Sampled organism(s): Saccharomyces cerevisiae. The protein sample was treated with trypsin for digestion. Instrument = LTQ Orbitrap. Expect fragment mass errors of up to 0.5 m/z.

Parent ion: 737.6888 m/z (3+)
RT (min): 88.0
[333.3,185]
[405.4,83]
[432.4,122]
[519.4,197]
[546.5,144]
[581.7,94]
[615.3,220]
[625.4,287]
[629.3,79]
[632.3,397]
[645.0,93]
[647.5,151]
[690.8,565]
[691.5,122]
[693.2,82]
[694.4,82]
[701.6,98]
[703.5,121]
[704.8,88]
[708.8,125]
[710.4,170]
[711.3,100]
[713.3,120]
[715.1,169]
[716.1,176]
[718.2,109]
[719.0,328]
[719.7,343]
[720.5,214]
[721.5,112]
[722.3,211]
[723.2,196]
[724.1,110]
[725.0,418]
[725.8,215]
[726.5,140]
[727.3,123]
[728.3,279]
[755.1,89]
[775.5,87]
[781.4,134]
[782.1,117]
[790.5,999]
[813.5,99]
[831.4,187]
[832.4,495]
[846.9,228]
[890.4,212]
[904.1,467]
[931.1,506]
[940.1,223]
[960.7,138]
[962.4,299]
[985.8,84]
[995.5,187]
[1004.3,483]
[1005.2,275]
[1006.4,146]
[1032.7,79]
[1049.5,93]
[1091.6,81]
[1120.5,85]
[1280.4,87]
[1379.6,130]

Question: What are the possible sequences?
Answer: GSFINIAQMSAC[+57.0215]VGQQSVEGK
P(correct): 99%
Not ruled out: nothing close

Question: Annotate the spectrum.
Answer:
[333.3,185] [y3]
[405.4,83] [b4]
[432.4,122] [y4]
[519.4,197] [y5 or b5]
[546.5,144] [y10++]
[581.7,94] [y11++]
[615.3,220] [b6-NH3]
[625.4,287] [y12++]
[629.3,79] [y6-H2O]
[632.3,397] [b6]
[645.0,93] [n/a]
[647.5,151] [y6]
[690.8,565] [y13++ or b13++]
[691.5,122] [n/a]
[693.2,82] [n/a]
[694.4,82] [n/a]
[701.6,98] [n/a]
[703.5,121] [b7]
[704.8,88] [n/a]
[708.8,125] [n/a]
[710.4,170] [n/a]
[711.3,100] [n/a]
[713.3,120] [n/a]
[715.1,169] [n/a]
[716.1,176] [n/a]
[718.2,109] [n/a]
[719.0,328] [b14++]
[719.7,343] [n/a]
[720.5,214] [n/a]
[721.5,112] [n/a]
[722.3,211] [n/a]
[723.2,196] [n/a]
[724.1,110] [n/a]
[725.0,418] [n/a]
[725.8,215] [n/a]
[726.5,140] [n/a]
[727.3,123] [n/a]
[728.3,279] [n/a]
[755.1,89] [y14++]
[775.5,87] [y7]
[781.4,134] [n/a]
[782.1,117] [n/a]
[790.5,999] [y15++]
[813.5,99] [b8-H2O]
[831.4,187] [b8]
[832.4,495] [y8]
[846.9,228] [y16++ or b16++]
[890.4,212] [b17++]
[904.1,467] [y17++]
[931.1,506] [b18-H2O++]
[940.1,223] [b18++]
[960.7,138] [y18++]
[962.4,299] [b9]
[985.8,84] [n/a]
[995.5,187] [b19-H2O++]
[1004.3,483] [b19++]
[1005.2,275] [n/a]
[1006.4,146] [n/a]
[1032.7,79] [n/a]
[1049.5,93] [b10]
[1091.6,81] [y10]
[1120.5,85] [b11]
[1280.4,87] [b12]
[1379.6,130] [b13]